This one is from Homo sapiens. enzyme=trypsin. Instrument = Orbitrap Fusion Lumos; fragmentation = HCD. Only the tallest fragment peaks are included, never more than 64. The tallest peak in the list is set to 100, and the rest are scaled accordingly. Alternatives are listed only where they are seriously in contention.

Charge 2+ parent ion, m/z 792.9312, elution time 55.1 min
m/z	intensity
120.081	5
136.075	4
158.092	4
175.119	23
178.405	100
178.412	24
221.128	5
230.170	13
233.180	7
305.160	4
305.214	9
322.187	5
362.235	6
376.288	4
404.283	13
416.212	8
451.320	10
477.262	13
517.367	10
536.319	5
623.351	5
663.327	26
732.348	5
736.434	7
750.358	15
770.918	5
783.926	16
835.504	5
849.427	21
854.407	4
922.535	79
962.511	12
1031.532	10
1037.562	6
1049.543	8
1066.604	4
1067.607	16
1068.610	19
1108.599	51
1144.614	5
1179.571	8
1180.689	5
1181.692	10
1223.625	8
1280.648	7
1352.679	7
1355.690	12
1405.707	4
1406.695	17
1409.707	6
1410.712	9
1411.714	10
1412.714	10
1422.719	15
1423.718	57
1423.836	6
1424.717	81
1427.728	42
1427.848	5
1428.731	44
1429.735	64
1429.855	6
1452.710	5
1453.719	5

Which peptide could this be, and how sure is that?
[TMTpro]-GDADSVLSLTFR, very strong, 99%

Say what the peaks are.
immonium F = 120.081, y1-NH3 = 158.092, y1 = 175.119, y2-NH3 = 305.160, tag ion = 305.214, y2 = 322.187, b1 = 362.235, b2 = 477.262, y4 = 536.319, y5 = 623.351, b4 = 663.327, b5-H2O = 732.348, y6 = 736.434, b5 = 750.358, precursor-H2O++ = 783.926, y7 = 835.504, b6 = 849.427, y8 = 922.535, b7 = 962.511, b8-H2O = 1031.532, y9 = 1037.562, b8 = 1049.543, y10 = 1108.599, b9-H2O = 1144.614, y11 = 1223.625